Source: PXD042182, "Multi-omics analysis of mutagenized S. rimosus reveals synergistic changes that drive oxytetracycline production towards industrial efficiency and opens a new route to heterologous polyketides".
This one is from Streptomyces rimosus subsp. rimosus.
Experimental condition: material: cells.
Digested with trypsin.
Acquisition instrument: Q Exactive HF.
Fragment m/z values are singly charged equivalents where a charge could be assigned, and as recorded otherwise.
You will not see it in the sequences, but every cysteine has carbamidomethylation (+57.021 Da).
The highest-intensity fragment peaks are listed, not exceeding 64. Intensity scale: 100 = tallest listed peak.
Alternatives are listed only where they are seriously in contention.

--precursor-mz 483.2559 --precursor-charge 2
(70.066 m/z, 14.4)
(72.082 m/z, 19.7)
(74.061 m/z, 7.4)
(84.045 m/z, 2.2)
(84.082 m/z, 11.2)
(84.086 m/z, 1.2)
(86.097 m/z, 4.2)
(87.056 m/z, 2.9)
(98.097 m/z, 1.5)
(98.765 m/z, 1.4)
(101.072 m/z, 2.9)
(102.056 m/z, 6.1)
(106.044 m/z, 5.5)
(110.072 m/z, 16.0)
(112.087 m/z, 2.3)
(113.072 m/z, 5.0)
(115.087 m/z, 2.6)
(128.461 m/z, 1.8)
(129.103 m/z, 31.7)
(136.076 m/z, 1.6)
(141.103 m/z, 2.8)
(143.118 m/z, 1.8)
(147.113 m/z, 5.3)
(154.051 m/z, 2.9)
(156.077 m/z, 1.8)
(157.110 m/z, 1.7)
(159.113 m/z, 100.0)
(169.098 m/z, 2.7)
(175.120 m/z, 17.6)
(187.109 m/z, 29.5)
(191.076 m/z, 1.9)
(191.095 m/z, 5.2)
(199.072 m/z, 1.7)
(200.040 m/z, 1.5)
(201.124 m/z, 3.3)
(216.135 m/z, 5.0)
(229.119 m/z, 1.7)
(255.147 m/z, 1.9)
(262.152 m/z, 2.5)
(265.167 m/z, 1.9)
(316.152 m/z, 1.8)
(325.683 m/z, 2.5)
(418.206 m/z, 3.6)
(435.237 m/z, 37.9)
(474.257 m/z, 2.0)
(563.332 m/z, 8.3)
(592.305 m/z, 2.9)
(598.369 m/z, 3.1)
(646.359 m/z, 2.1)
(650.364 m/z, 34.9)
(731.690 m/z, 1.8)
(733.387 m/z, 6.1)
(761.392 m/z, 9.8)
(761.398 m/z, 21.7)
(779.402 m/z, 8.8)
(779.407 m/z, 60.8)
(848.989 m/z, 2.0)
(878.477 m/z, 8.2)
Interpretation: SVESKPYR
Confidence in the match: high, 99%
Modifications: none
Calculated mass: 964.4978 Da
Precursor mass error: -0.6 ppm
Species: Streptomyces rimosus
Order taken from the database: P6-Y7
Matched peaks: a2+ at 159.113 | y6+ at 779.407 | y3+ at 435.237 | y5+ at 650.364 | b2+ at 187.109 | Imm-V at 72.082 | y1+ at 175.120 | Imm-P at 70.066 | Imm-K-NH3 at 84.082 | y6-H2O+ at 761.392 | y4+ at 563.332 | y7+ at 878.477 | Imm-E at 102.056 | int(SK) at 216.135 | y3-NH3+ at 418.206 | int(VE-CO) at 201.124 | b2-H2O+ at 169.098 | y5++ at 325.683 | Imm-R-NH3 at 112.087 | Imm-E-H2O at 84.045 | parent-H2O++ at 474.257 | b3+ at 316.152 | y1-H2O+ at 157.110 | int(VE) at 229.119 | Imm-Y at 136.076